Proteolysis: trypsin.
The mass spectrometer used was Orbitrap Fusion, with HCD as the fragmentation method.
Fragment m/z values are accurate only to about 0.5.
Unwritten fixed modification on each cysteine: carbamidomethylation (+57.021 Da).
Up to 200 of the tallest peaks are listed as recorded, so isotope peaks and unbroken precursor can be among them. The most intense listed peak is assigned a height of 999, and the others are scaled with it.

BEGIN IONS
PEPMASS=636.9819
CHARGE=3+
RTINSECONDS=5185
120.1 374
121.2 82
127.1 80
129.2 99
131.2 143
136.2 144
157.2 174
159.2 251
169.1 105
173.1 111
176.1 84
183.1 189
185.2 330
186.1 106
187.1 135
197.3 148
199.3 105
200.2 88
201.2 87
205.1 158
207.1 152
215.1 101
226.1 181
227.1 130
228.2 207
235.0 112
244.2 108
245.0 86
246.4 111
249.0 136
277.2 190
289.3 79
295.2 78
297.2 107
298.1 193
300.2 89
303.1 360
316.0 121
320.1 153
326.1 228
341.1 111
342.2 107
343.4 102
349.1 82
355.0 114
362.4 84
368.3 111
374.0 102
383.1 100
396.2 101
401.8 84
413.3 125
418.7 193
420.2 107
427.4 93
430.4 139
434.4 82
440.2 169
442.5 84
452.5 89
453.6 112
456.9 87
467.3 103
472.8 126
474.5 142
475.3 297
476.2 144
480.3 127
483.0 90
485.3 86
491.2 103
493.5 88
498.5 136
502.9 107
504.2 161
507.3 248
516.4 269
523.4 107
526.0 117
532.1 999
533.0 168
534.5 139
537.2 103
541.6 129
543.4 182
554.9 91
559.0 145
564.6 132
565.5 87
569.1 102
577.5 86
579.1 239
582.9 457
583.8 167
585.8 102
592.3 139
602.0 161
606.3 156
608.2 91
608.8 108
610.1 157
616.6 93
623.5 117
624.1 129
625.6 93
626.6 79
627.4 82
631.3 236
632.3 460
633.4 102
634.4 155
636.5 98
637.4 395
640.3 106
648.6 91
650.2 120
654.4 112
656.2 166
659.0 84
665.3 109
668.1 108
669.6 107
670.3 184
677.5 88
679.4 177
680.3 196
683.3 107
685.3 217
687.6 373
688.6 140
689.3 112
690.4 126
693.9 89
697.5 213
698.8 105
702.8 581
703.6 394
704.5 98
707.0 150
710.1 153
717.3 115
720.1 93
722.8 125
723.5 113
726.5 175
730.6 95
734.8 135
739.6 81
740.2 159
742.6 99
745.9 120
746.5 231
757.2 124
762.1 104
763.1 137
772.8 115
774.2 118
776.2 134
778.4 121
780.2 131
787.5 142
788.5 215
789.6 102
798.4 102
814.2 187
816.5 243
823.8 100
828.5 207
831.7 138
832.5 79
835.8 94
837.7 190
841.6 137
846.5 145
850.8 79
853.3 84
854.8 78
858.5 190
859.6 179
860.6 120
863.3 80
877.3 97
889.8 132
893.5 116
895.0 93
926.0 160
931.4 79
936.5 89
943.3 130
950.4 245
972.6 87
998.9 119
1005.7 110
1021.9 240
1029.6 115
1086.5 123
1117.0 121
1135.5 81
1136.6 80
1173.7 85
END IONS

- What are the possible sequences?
  IYWQGPTLGFDVGGDGAR
Conf.: 0.99

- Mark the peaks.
  120.1 [imm F]; 136.2 [imm Y]; 159.2 [imm W]; 277.2 [b2]; 303.1 [y3]; 475.3 [y5]; 532.1 [y6 or y11 2+]; 582.9 [y12 2+]; 746.5 [b14 2+ or y8]; 931.4 [a8]; 950.4 [y10]